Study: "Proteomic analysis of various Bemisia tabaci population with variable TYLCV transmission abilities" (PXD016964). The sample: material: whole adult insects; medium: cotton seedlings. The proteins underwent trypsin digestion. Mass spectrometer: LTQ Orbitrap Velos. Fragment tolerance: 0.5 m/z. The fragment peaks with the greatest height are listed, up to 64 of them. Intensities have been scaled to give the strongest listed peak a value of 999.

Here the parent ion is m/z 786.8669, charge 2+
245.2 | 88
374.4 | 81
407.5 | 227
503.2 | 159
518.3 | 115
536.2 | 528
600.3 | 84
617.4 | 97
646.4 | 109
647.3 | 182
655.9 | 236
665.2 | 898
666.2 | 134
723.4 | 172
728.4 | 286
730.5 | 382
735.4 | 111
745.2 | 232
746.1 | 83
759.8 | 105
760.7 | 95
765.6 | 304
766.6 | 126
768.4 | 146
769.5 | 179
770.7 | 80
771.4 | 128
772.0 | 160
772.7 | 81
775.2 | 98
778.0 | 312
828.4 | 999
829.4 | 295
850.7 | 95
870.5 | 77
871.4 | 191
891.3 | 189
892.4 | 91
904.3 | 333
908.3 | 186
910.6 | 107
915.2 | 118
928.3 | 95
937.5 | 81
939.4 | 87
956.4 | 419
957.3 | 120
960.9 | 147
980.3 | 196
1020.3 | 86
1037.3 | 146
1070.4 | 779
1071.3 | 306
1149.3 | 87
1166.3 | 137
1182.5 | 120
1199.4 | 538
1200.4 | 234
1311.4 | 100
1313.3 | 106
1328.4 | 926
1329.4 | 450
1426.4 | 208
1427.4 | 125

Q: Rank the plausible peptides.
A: LMEENQYEEFLK
Est. probability: 0.99

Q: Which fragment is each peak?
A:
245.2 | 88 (b2)
374.4 | 81 (unknown)
407.5 | 227 (unknown)
503.2 | 159 (b4)
518.3 | 115 (unknown)
536.2 | 528 (y4)
600.3 | 84 (b5-NH3 or y9^2)
617.4 | 97 (b5)
646.4 | 109 (unknown)
647.3 | 182 (unknown)
655.9 | 236 (unknown)
665.2 | 898 (y5)
666.2 | 134 (y5 isotope)
723.4 | 172 (unknown)
728.4 | 286 (unknown)
730.5 | 382 (y11^2)
735.4 | 111 (unknown)
745.2 | 232 (b6)
746.1 | 83 (b6 isotope)
759.8 | 105 (unknown)
760.7 | 95 (unknown)
765.6 | 304 (unknown)
766.6 | 126 (unknown)
768.4 | 146 (unknown)
769.5 | 179 (unknown)
770.7 | 80 (unknown)
771.4 | 128 (unknown)
772.0 | 160 (unknown)
772.7 | 81 (unknown)
775.2 | 98 (unknown)
778.0 | 312 (precursor-H2O^2)
828.4 | 999 (y6)
829.4 | 295 (y6 isotope)
850.7 | 95 (unknown)
870.5 | 77 (unknown)
871.4 | 191 (unknown)
891.3 | 189 (b7-NH3)
892.4 | 91 (b7-NH3 isotope)
904.3 | 333 (unknown)
908.3 | 186 (b7)
910.6 | 107 (unknown)
915.2 | 118 (unknown)
928.3 | 95 (unknown)
937.5 | 81 (unknown)
939.4 | 87 (unknown)
956.4 | 419 (y7)
957.3 | 120 (y7 isotope)
960.9 | 147 (unknown)
980.3 | 196 (unknown)
1020.3 | 86 (b8-NH3)
1037.3 | 146 (b8)
1070.4 | 779 (y8)
1071.3 | 306 (y8 isotope)
1149.3 | 87 (b9-NH3)
1166.3 | 137 (b9)
1182.5 | 120 (y9-NH3)
1199.4 | 538 (y9)
1200.4 | 234 (y9 isotope)
1311.4 | 100 (y10-NH3)
1313.3 | 106 (b10)
1328.4 | 926 (y10)
1329.4 | 450 (y10 isotope)
1426.4 | 208 (b11)
1427.4 | 125 (b11 isotope)

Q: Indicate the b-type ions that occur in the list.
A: b2, b4, b5, b6, b7, b8, b9, b10 and b11.

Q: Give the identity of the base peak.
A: m/z 828.4: y6, the last 6 residues (YEEFLK), charge 1+.

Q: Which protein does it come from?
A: Glycine cleavage system H protein (BEMITA_LOCUS2869, A0A9P0A3C0), residues 103 to 114.

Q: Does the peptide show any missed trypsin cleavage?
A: No.